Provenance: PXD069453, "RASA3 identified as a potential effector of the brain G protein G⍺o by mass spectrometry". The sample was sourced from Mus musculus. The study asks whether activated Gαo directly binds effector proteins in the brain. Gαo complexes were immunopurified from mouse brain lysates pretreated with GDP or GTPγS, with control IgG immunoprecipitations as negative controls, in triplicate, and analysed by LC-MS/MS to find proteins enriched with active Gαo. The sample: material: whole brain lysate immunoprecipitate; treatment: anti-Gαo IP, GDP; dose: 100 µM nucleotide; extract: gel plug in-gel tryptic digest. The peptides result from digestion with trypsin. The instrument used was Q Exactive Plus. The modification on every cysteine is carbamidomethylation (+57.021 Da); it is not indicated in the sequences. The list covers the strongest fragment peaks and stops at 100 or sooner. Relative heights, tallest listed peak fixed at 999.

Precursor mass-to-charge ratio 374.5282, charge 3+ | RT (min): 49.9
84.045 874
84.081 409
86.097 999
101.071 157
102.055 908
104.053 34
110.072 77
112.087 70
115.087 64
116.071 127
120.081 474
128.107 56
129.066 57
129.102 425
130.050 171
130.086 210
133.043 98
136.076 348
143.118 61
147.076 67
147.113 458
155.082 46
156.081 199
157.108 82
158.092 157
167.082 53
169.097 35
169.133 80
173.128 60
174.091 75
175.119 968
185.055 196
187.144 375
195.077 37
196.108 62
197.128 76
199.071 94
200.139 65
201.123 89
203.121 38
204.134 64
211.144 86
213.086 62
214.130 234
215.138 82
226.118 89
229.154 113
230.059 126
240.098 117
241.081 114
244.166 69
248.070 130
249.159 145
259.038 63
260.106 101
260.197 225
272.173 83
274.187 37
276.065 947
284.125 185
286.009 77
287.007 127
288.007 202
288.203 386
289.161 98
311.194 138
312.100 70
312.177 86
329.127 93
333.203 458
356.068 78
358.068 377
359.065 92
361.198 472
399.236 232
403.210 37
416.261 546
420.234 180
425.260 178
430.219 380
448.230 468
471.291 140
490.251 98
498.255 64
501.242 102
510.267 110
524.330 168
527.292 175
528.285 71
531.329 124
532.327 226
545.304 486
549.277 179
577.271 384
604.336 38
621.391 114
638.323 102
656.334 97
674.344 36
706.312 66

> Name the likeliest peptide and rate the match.
- RGFSEEQLR: near certain, 99%

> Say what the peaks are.
86.097 imm(L/I), 175.119 y1, 102.055 imm(E), 84.045 imm(E-H2O), 416.261 y3, 545.304 y4, 120.081 imm(F), 361.198 b3, 448.230 b4, 333.203 a3, 288.203 y2, 577.271 b5, 430.219 b4-H2O, 214.130 b2, 399.236 y3-NH3, 420.234 a4, 549.277 a5, 527.292 y4-H2O, 158.092 y1-NH3, 101.071 imm(Q), 656.334 y5-H2O, 157.108 y1-H2O, 112.087 imm(R-NH3), 706.312 b6, 674.344 y5

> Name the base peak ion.
That peak, m/z 86.097, is imm(L/I): the immonium ion of leucine or isoleucine.

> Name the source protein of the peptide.
Transgelin-3 (Tagln3, Q9R1Q8), residues 160 to 168.

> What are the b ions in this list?
b2, b3, b4, b5 and b6.

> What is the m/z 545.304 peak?
Peak at m/z 545.304, assigned y4: the last 4 residues (EQLR), charge 1+.